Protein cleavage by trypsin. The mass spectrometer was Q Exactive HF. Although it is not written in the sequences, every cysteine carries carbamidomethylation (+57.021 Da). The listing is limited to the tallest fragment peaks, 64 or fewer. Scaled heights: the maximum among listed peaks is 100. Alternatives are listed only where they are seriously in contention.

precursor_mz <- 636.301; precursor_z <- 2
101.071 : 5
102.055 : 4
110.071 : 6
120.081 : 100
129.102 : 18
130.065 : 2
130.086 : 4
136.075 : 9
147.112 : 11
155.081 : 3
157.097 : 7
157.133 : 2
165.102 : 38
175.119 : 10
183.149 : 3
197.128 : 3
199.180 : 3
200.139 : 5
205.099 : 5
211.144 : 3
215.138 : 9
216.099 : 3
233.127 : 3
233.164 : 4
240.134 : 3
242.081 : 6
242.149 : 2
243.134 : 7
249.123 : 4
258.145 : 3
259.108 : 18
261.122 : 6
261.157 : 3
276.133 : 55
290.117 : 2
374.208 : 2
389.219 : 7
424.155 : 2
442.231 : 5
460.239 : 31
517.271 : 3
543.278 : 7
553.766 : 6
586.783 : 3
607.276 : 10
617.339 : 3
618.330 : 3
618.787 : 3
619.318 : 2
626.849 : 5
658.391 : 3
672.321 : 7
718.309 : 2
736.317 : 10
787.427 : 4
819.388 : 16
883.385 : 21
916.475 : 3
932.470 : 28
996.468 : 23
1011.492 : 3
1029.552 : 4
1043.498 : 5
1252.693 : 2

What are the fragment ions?
y1 +K (147.112) | y4 +PSE (460.239) | y5 +M[Oxidation] (607.276) | y6 +E (736.317) | y7 +F (883.385) | b2 +FQ (276.133) | b3 +L (389.219) | y1-H2O (129.102) | y1-NH3 (130.086) | y2-H2O (258.145) | y4-H2O (442.231) | y5-CH4SO (543.278) | y6-CH4SO (672.321) | y6-H2O (718.309) | y7-CH4SO (819.388) | y8-CH4SO (932.470) | y9-H2O++ (553.766) | b2-NH3 (259.108) | internal LF-CO (233.164) | internal QL (242.149) | internal LF (261.157) | internal FEM[Oxidation] (424.155) | imm Q (101.071) | imm E (102.055) | imm F (120.081)

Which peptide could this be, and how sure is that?
FQLFEM[Oxidation]PSEK, high
Further peaks fit a co-eluting peptide: EILEEALQQAK [z=2] - b2 (243.134) | y6 (658.391) | y7 (787.427) | y8 (916.475) | y9 (1029.552)